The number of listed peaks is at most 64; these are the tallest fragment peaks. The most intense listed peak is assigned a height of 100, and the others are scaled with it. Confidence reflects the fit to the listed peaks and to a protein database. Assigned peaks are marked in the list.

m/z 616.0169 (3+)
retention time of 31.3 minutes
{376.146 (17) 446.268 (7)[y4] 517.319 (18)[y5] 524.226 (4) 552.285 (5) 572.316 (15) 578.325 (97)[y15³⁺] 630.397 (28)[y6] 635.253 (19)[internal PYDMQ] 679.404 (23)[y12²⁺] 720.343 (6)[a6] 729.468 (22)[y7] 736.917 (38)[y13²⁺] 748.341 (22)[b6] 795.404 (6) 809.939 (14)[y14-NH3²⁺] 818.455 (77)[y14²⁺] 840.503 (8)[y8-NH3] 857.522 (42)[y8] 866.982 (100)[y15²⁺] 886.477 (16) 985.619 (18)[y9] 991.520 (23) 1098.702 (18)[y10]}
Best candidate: IPYDMQLKQVLANGKK (almost certain)
PTMs: none
Backbone bonds with an ion: 11 of 15
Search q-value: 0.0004
Protein match: Cytochrome f (petA, P56771)
Protein positions: 86-101
Species: Arabidopsis thaliana
Precursor neutral mass: 1845.029 Da

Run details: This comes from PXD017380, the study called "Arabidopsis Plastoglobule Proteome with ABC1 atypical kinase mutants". Organism(s): Arabidopsis thaliana. Proteolytic enzyme: trypsin. Note that the instrument was Q Exactive.